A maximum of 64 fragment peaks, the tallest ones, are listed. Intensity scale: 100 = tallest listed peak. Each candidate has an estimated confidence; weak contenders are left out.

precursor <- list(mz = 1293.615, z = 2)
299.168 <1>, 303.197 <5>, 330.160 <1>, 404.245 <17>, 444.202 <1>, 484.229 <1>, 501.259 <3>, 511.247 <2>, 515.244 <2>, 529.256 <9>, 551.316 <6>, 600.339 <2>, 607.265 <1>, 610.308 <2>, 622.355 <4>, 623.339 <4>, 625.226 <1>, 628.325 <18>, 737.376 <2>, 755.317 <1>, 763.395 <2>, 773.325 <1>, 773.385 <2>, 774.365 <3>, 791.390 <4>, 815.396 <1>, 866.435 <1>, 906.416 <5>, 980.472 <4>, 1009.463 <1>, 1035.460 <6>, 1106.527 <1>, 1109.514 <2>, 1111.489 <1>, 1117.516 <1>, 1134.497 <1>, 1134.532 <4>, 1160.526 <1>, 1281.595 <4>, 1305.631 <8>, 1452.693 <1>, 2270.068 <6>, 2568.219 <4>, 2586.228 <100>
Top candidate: ALNTEVYDEVFPVENEDAFTVGK - firm
Calculated monoisotopic mass: 2585.2173 Da; Share of listed intensity explained: 88%; Neutral mass: 2585.215 Da
Assigned peaks:
299.168 <1> = b3, 303.197 <5> = y3, 330.160 <1> = n/a, 404.245 <17> = y4, 444.202 <1> = n/a, 484.229 <1> = n/a, 501.259 <3> = n/a, 511.247 <2> = b5-18, 515.244 <2> = n/a, 529.256 <9> = b5, 551.316 <6> = y5, 600.339 <2> = n/a, 607.265 <1> = n/a, 610.308 <2> = b6-18, 622.355 <4> = y6, 623.339 <4> = n/a, 625.226 <1> = n/a, 628.325 <18> = b6, 737.376 <2> = y7, 755.317 <1> = n/a, 763.395 <2> = a7, 773.325 <1> = n/a, 773.385 <2> = b7-18, 774.365 <3> = b7-17, 791.390 <4> = b7, 815.396 <1> = n/a, 866.435 <1> = y8, 906.416 <5> = b8, 980.472 <4> = y9, 1009.463 <1> = n/a, 1035.460 <6> = b9, 1106.527 <1> = a10, 1109.514 <2> = y10, 1111.489 <1> = n/a, 1117.516 <1> = b10-17, 1134.497 <1> = n/a, 1134.532 <4> = b10, 1160.526 <1> = n/a, 1281.595 <4> = b11, 1305.631 <8> = y12, 1452.693 <1> = y13, 2270.068 <6> = y20-18, 2568.219 <4> = n/a, 2586.228 <100> = prec

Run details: The proteins were cleaved with trypsin.